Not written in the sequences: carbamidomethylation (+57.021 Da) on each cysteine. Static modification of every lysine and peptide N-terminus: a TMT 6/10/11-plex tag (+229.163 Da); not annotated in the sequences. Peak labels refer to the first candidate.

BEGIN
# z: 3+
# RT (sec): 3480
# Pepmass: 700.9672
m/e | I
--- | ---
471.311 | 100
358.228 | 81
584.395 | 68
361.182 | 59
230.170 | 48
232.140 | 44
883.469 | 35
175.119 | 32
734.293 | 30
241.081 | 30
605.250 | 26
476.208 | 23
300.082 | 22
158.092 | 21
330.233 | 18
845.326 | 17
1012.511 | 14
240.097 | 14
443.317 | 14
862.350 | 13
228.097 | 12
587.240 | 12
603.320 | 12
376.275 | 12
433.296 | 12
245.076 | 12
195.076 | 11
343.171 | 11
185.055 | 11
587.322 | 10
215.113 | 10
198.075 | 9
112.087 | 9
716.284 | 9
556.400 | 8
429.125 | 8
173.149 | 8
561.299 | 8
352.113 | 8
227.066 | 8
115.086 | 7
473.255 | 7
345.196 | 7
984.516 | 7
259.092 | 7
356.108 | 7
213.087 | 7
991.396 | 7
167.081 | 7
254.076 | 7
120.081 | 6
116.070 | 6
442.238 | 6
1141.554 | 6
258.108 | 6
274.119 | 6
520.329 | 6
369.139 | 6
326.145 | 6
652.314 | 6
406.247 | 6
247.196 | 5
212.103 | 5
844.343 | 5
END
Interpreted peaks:
mz,ion
112.087,imm(R-NH3)
158.092,y1-NH3
175.119,y1
215.113,y2-NH3
227.066,int(DE-H2O)
230.170,whole tag
232.140,y2
240.097,int(EQ-H2O)
241.081,int(EE-H2O)
245.076,int(DE)
258.108,int(EQ)
259.092,int(EE)
330.233,a1
343.171,y3-H2O
358.228,b1
361.182,y3
443.317,a2
471.311,b2
476.208,y4
556.400,a3
584.395,b3
587.240,y5-H2O
605.250,y5
716.284,y6-H2O
734.293,y6
844.343,y7-H2O
845.326,y7-NH3
862.350,y7
883.469,b6-H3PO4
991.396,y8
1012.511,b7-H3PO4
1141.554,b8-H3PO4
Top candidate: QLLDS(+79.97)DEEQEEDEGR (high, 99%)
Modified residues: phosphorylation on S5 | Chemical formula: C78[13C]4H131N21[15N]O40P | Calculated monoisotopic mass: 2099.8735 Da | Bonds covered: 11 of 14 | From protein: Protein timeless homolog (TIMELESS, Q9UNS1) | Measured neutral mass: 2099.880 Da | Order not shown by the fragments: D4-E7

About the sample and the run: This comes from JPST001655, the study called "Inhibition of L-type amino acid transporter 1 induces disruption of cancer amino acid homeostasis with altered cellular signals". Sample from Homo sapiens. The sample: material: biliary tract cancer cells; strain: KKU-100; time: 15 min; extract: Fe(III)-IMAC phosphopeptide enrichment. The peptides result from digestion with trypsin. Instrument for these spectra: Q Exactive.